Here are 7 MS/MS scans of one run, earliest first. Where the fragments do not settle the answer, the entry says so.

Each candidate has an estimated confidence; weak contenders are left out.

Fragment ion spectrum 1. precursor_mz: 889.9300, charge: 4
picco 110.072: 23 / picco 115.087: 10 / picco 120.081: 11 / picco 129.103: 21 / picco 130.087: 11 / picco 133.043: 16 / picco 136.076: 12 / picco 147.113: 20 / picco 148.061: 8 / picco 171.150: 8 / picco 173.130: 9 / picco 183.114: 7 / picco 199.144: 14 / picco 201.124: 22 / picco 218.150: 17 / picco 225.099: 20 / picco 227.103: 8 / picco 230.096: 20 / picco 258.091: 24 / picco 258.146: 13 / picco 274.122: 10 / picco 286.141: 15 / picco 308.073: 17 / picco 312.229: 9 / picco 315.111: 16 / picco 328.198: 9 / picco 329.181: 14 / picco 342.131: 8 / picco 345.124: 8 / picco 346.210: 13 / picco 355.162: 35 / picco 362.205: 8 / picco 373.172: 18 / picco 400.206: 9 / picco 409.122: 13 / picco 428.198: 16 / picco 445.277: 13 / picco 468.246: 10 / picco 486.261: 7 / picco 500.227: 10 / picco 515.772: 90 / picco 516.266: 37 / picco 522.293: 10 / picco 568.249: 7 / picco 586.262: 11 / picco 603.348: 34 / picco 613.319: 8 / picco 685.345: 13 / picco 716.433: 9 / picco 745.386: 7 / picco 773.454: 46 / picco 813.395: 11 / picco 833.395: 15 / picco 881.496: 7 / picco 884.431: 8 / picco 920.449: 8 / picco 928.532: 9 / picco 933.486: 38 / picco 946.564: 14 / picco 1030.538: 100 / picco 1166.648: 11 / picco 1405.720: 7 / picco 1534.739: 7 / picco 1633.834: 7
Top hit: GDLSLC[Carbamidomethyl]M[Oxidation]TPDEIQSHLKDELEVPC[Carbamidomethyl]GLSAVQAK
Confidence: fairly confident, 90%
Other candidates: none in contention
Formula: C149H246N40O54S3
Peak identities:
  147.113 y1 +K
  218.150 y2 +A
  346.210 y3 +Q
  445.277 y4 +V
  603.348 y6 +SA
  716.433 y7 +L
  773.454 y8 +G
  933.486 y9 +C[Carbamidomethyl]
  1030.538 y10 +P
  515.772 y10++
  286.141 b3 +GDL
  373.172 b4 +S
  486.261 b5 +L
  129.103 y1-H2O
  130.087 y1-NH3
  201.124 y2-NH3
  328.198 y3-H2O
  329.181 y3-NH3
  355.162 b4-H2O
  468.246 b5-H2O
  258.146 a3
  225.099 int SH
  230.096 int PC[Carbamidomethyl]-CO
  258.091 int PC[Carbamidomethyl]
  274.122 int LC[Carbamidomethyl]
  308.073 int C[Carbamidomethyl]M[Oxidation]
  315.111 int PC[Carbamidomethyl]G
  342.131 int PDE
  409.122 int C[Carbamidomethyl]M[Oxidation]T
  428.198 int PC[Carbamidomethyl]GL
  110.072 imm(H)
  133.043 imm(C(cam))

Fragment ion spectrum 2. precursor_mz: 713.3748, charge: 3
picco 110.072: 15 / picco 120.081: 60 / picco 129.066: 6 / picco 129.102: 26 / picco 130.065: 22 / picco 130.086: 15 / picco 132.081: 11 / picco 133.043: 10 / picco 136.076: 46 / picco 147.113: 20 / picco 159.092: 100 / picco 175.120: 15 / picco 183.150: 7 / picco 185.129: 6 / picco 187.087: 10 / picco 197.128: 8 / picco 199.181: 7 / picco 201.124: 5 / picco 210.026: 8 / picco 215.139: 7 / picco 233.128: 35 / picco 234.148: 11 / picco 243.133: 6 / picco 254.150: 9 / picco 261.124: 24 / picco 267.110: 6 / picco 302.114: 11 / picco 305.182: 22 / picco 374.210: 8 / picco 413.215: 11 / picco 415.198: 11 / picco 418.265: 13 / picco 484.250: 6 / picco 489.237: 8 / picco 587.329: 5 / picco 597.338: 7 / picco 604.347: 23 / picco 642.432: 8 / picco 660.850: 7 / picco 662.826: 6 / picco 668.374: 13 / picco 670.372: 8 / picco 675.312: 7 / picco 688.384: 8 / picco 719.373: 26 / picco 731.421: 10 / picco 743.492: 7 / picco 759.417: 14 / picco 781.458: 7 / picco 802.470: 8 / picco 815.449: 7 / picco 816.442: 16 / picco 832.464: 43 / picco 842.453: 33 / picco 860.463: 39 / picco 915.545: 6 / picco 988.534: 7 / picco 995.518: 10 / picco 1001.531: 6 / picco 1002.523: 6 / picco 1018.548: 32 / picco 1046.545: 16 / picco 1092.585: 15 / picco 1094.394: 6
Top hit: RPGIYTATWPYLN[Deamidated]WIASK
Confidence: confident, 99%
Other candidates: none in contention
Formula: C103H148N24O26
Peak identities:
  147.113 y1 +K
  234.148 y2 +S
  305.182 y3 +A
  418.265 y4 +I
  604.347 y5 +W
  719.373 y6 +N[Deamidated]
  832.464 y7 +L
  995.518 y8 +Y
  1092.585 y9 +P
  587.329 b5
  688.384 b6 +T
  759.417 b7 +A
  860.463 b8 +T
  1046.545 b9 +W
  129.102 y1-H2O
  130.086 y1-NH3
  201.124 y4-NH3++
  670.372 b6-H2O
  842.453 b8-H2O
  731.421 a7
  1018.548 a9
  185.129 int IA
  233.128 int PY-CO
  261.124 int PY
  302.114 int N[Deamidated]W
  374.210 int PYL
  415.198 int LN[Deamidated]W
  489.237 int PYLN[Deamidated]
  675.312 int PYLN[Deamidated]W
  136.076 imm(Y)
  159.092 imm(W)

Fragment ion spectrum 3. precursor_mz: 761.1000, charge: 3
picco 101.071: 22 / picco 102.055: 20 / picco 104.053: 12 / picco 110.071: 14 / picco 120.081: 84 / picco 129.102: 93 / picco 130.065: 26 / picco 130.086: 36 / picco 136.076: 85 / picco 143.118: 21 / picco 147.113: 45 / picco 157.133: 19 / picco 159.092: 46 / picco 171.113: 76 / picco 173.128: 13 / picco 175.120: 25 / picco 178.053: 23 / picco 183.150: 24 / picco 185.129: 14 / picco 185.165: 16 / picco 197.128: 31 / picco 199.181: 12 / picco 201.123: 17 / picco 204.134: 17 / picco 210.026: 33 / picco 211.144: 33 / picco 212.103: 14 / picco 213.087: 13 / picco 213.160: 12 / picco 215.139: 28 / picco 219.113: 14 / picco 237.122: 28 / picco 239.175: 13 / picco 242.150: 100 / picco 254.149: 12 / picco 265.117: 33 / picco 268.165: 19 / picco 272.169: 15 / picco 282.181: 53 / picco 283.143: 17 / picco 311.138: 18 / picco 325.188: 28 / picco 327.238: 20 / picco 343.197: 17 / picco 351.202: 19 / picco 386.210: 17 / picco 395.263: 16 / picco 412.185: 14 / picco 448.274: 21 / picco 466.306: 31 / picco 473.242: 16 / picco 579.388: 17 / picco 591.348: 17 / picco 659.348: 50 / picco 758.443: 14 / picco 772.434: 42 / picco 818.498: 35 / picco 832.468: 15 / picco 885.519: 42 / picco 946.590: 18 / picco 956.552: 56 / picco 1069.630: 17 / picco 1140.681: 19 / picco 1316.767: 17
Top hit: IGALTYFAQADALKGTLVSTLK
Confidence: fairly confident, 90%
Other candidates: none in contention
Formula: C105H173N25O31
Peak identities:
  147.113 y1 +K
  448.274 y4 +STL
  818.498 y8
  946.590 y9 +K
  1316.767 y13
  758.443 y15++ +AQ
  171.113 b2 +IG
  242.150 b3 +A
  129.102 y1-H2O
  130.086 y1-NH3
  143.118 a2
  343.197 int GALT
  412.185 int TYF
  101.071 imm(Q)
  120.081 imm(F)
  136.076 imm(Y)

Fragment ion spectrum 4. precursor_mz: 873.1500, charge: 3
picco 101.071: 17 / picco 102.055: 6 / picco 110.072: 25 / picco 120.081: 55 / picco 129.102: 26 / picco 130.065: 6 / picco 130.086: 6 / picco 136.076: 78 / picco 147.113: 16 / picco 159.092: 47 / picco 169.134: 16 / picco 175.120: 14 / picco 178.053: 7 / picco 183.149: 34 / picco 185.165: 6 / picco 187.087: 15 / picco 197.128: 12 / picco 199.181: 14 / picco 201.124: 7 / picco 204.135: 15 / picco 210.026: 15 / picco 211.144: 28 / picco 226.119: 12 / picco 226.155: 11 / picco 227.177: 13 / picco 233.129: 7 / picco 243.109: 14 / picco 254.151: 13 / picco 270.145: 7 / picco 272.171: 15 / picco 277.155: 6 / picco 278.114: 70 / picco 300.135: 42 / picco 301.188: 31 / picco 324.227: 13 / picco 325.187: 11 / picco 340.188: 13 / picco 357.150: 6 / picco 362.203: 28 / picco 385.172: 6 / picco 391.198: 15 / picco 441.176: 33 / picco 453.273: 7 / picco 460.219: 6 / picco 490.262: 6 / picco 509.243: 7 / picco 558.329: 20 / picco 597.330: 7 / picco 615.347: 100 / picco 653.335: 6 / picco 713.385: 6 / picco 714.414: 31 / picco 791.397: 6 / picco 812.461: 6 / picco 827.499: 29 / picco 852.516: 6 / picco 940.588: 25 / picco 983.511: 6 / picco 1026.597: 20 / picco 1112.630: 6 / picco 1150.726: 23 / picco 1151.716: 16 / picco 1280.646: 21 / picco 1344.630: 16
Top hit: YNYLVSSLVANQNPILLVGPVGTGK picked at isotope +1
Confidence: tentative, 50%
Other candidates: YNYLVSSLVAN[Deamidated]QNPILLVGPVGTGK (doubtful, 20%); YNYLVSSLVANQN[Deamidated]PILLVGPVGTGK (doubtful, 15%); YNYLVSSLVANQ[Deamidated]NPILLVGPVGTGK (doubtful, 10%)
Peak identities, taking the likeliest candidate:
  147.113 y1 +K
  204.135 y2 +G
  362.203 y4 +GT
  558.329 y6 +PV
  615.347 y7 +G
  714.414 y8 +V
  827.499 y9 +L
  940.588 y10 +L
  1150.726 y12 +PI
  278.114 b2 +YN
  441.176 b3 +Y
  653.335 b5 +LV
  129.102 y1-H2O
  130.086 y1-NH3
  597.330 y7-H2O
  169.134 int PV-CO
  183.149 int PI-CO
  197.128 int PV
  199.181 int IL-CO
  201.124 int SL
  211.144 int PI
  227.177 int IL
  243.109 int NQ
  254.151 int VGP
  277.155 int YL
  324.227 int PIL
  325.187 int NPI
  357.150 int NQN
  391.198 int NYL
  101.071 imm(Q)
  136.076 imm(Y)

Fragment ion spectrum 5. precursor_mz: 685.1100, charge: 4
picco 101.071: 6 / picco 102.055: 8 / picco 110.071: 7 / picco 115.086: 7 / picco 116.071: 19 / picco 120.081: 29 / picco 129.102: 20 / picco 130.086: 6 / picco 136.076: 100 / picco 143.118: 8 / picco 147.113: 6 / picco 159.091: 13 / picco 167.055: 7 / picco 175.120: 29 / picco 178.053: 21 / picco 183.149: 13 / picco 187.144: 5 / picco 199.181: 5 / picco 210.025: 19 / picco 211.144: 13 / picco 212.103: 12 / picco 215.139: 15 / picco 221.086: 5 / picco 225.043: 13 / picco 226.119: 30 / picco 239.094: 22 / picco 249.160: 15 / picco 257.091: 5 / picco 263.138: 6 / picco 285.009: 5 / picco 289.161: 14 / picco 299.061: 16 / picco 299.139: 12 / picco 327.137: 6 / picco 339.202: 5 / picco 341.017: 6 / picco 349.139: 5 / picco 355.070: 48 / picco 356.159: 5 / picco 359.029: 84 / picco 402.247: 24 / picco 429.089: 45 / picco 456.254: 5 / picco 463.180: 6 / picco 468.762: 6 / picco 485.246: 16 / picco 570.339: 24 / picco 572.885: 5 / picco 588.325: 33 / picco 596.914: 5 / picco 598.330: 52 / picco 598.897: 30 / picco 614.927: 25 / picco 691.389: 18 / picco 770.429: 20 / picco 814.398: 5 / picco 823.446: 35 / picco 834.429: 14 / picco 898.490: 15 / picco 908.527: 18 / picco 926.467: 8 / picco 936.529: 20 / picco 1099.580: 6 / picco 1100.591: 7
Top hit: RAEQLPQIYYIEGTLQM[Oxidation]VWINR
Confidence: fairly confident, 90%
Other candidates: none in contention
Formula: C124H193N33O35S
Peak identities:
  175.120 y1 +R
  289.161 y2 +N
  402.247 y3 +I
  588.325 y4 +W
  834.429 y6 +M[Oxidation]V
  485.246 b4
  598.330 b5 +L
  823.446 b7 +PQ
  936.529 b8 +I
  468.762 b8++
  1099.580 b9 +Y
  770.429 y6-CH4SO
  898.490 y7-CH4SO
  570.339 a5
  908.527 a8
  339.202 int QLP
  101.071 imm(Q)
  102.055 imm(E)
  136.076 imm(Y)
  159.091 imm(W)
  1100.591 b9 13C

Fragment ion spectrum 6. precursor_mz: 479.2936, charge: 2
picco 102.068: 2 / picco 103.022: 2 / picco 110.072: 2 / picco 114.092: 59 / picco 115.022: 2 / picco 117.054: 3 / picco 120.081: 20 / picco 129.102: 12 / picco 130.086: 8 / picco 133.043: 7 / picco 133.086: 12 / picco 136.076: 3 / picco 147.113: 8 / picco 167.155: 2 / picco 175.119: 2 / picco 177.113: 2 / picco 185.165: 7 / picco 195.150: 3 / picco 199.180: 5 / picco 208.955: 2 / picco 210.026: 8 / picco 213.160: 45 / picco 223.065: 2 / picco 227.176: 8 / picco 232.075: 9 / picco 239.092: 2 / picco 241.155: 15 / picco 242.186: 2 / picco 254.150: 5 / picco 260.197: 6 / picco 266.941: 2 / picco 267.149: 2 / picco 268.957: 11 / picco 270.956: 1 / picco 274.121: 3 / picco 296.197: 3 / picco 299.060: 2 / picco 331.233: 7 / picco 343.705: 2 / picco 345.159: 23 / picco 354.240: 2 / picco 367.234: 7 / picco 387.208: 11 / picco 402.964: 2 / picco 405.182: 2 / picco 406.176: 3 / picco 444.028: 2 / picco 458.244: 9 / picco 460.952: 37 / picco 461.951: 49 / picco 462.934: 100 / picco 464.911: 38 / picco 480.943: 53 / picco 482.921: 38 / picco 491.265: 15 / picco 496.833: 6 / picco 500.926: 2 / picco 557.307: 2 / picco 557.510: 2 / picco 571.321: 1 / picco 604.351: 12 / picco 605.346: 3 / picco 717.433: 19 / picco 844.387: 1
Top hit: [Acetyl]-VVLLC[Carbamidomethyl]ALK
Confidence: confident, 99%
Other candidates: none in contention
Formula: C44H80N10O11S
Peak identities:
  147.113 y1 +K
  260.197 y2 +L
  331.233 y3 +A
  491.265 y4 +C[Carbamidomethyl]
  604.351 y5 +L
  717.433 y6 +L
  241.155 b2 +[Acetyl]-VV
  354.240 b3 +L
  129.102 y1-H2O
  130.086 y1-NH3
  242.186 y2-H2O
  114.092 a1
  213.160 a2
  345.159 int LC[Carbamidomethyl]A
  387.208 int LLC[Carbamidomethyl]
  458.244 int LLC[Carbamidomethyl]A
  133.043 imm(C(cam))

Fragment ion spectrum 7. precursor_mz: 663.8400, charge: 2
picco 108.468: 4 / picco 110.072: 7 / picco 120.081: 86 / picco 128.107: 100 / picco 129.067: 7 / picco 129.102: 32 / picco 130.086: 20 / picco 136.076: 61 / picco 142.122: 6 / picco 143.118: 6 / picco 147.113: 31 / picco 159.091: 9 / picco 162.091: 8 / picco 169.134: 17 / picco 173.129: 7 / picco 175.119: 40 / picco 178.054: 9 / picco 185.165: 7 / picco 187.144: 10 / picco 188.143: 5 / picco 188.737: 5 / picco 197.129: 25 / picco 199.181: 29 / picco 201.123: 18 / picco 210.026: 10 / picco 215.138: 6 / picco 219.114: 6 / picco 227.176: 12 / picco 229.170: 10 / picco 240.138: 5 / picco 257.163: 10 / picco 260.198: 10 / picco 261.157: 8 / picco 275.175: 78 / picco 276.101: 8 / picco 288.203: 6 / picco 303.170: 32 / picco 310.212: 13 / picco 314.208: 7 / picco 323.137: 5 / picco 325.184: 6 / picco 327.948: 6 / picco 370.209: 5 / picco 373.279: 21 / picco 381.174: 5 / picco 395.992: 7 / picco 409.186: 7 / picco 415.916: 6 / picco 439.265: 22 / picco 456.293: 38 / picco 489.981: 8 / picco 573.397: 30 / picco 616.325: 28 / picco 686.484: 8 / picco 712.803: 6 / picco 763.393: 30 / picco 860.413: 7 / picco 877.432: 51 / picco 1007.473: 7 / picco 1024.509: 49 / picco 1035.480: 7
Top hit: [Acetyl]-LFFNFC[Carbamidomethyl]PALR
Confidence: confident, 99%
Other candidates: none in contention
Formula: C64H91N15O14S
Peak identities:
  175.119 y1 +R
  288.203 y2 +L
  456.293 y4 +PA
  616.325 y5 +C[Carbamidomethyl]
  763.393 y6 +F
  877.432 y7 +N
  1024.509 y8 +F
  303.170 b2 +[Acetyl]-LF
  439.265 y4-NH3
  860.413 y7-NH3
  1007.473 y8-NH3
  128.107 a1
  275.175 a2
  409.186 int FFN
  120.081 imm(F)

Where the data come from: The material is from Homo sapiens. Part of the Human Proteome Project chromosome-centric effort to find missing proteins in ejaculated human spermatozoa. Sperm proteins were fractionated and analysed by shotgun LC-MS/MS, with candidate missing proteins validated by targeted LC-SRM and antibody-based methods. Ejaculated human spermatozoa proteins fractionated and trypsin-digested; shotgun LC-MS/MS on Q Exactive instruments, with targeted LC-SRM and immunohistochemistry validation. The digestion used trypsin. Fragmentation used: HCD.